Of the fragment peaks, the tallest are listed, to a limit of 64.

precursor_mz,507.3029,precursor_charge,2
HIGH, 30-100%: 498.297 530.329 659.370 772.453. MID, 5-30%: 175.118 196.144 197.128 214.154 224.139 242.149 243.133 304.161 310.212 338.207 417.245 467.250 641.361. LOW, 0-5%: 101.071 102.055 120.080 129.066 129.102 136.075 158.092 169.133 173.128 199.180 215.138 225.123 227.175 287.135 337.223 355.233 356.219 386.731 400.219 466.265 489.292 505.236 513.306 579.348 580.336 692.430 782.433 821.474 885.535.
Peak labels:
mz,ion
175.118,y1
304.161,y2
417.245,y3
530.329,y4
659.370,y5
772.453,y6
386.731,y6 2+
885.535,y7
242.149,b2
355.233,b3
158.092,y1-NH3
287.135,y2-NH3
400.219,y3-NH3
513.306,y4-NH3
641.361,y5-H2O
224.139,b2-H2O
225.123,b2-NH3
337.223,b3-H2O
338.207,b3-NH3
466.265,b4-H2O
467.250,b4-NH3
579.348,b5-H2O
580.336,b5-NH3
692.430,b6-H2O
821.474,b7-H2O
101.071,a1
214.154,a2
498.297,p-H2O 2+
199.180,int LI-CO
215.138,int IE-CO
227.175,int LI
243.133,int IE
356.219,int LIE
102.055,imm. E
Candidate peptides:
#1 QLIELLER: 99%
Modified residues: none
Elemental formula: C45H80N12O14
Calculated monoisotopic mass: 1012.5917 Da
Error: -0.4 ppm
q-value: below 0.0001
Neutral mass: 1012.591 Da

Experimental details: Sample details: material: cell lysate; treatment: vehicle (DMSO); time: 4 h. The peptides result from digestion with trypsin. Spectra were acquired on Orbitrap Fusion.